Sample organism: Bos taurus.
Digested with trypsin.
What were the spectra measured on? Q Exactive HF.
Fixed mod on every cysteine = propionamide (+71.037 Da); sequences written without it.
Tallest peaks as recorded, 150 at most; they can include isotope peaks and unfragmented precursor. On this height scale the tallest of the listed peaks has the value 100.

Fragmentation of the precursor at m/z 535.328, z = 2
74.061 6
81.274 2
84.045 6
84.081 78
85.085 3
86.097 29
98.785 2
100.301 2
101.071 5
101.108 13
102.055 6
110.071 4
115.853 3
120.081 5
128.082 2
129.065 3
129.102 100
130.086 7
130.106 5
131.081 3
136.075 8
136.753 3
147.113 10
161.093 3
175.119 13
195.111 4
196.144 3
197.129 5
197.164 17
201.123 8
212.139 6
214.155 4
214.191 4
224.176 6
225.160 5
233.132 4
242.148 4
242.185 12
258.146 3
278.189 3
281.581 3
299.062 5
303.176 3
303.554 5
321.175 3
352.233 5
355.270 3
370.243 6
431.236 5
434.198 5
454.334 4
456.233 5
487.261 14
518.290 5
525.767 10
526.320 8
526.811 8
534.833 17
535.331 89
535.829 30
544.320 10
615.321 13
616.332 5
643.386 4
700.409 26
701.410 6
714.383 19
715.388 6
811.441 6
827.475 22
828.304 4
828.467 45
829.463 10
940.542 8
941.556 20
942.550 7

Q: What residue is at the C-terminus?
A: That is arginine (R).

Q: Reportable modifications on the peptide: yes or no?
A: No, there is none to report.

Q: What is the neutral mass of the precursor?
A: 1068.641 Da, the result of (m/z minus 1.00728) times 2.

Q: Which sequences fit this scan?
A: KLQGVLQQR
Estimated confidence: 0.99
Competing matches: none in contention

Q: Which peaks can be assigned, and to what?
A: 175.12 is y1 | 303.18 is y2 | 431.24 is y3 | 544.32 is y4 | 643.39 is y5 | 700.41 is y6 | 828.47 is y7 | 941.56 is y8 | 242.19 is b2 | 370.24 is b3 | 811.44 is y7-NH3 | 224.18 is b2-H2O | 225.16 is b2-NH3 | 352.23 is b3-H2O | 101.11 is a1 | 214.19 is a2 | 526.32 is parent-H2O 2+ | 526.81 is parent-NH3 2+ | 84.05 is Q-NH3 immonium | 84.08 is K-NH3 immonium | 86.10 is L/I immonium | 101.07 is Q immonium | 85.09 is K-NH3 immonium isotope | 701.41 is y6 isotope

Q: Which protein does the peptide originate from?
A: Heat shock protein 75 kDa, mitochondrial (TRAP1, Q2TBI4), residues 412 to 420.